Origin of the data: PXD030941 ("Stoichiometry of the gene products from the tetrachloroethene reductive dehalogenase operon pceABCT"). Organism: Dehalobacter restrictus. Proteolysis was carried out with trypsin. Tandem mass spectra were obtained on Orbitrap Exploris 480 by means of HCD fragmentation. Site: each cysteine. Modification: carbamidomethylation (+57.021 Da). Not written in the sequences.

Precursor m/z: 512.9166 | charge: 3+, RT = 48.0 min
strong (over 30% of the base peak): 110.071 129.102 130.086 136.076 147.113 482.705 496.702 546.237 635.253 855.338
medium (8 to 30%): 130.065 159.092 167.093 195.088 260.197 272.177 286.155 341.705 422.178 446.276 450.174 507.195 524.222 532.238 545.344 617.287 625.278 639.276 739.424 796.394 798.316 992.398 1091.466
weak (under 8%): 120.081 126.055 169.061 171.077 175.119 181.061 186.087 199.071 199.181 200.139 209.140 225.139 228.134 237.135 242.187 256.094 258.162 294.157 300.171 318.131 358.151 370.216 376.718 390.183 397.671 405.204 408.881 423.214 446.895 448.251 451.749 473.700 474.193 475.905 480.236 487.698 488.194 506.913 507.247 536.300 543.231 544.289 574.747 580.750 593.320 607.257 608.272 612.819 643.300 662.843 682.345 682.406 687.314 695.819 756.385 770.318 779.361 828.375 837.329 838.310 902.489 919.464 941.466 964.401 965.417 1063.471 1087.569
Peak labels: 110.071: Imm-H, 129.102: y1-H2O+, 130.086: y1-NH3+, 136.076: Imm-Y, 147.113: y1+, 159.092: Imm-W, 167.093: GH-CO internal, 171.077: a2+, 181.061: b2-H2O+, 186.087: GQ internal, 195.088: GH internal, 199.071: b2+, 209.140: HV-CO internal, 237.135: HV internal, 242.187: y2-H2O+, 256.094: b3+, 258.162: VW-CO internal, 260.197: y2+, 272.177: WI-CO internal, 286.155: VW internal, 294.157: GHV internal, 300.171: WI internal, 318.131: b7++, 341.705: y5++, 358.151: YGH internal, 370.216: y6++, 422.178: a5+, 423.214: HVW internal, 446.276: y3+, 446.895: y12+++, 450.174: b5+, 451.749: y7++, 475.905: y13+++, 480.236: GHVW internal, 487.698: b10-H2O++, 488.194: b10-NH3++, 496.702: b10++, 506.913: precursor-H2O+++, 507.195: b6+, 507.247: precursor-H2O+++ isotope, 536.300: HVWI internal, 544.289: y9++, 545.344: y4+, 546.237: b11++, 607.257: a7+, 612.819: y10++, 635.253: b7+, 639.276: b12++, 682.406: y5+, 695.819: b13++, 739.424: y6+, 770.318: a8+, 798.316: b8+, 837.329: b9-H2O+, 838.310: b9-NH3+, 855.338: b9+, 902.489: y7+, 964.401: a10+, 992.398: b10+, 1063.471: a11+, 1087.569: y9+, 1091.466: b11+
Rank 1: [Gln->pyro-Glu]-QSGGHGQYGHVWIK
Confidence in the match: 0.99
Other candidates: -
Formula: C70H97N21O19
Calculated monoisotopic mass: 1535.7270 Da
Explained intensity: 79%
Backbone bonds with an ion: 13 of 13
From protein: Elongation factor G (GQ588_08695, A0A857DHC2)
Taxon: Dehalobacter restrictus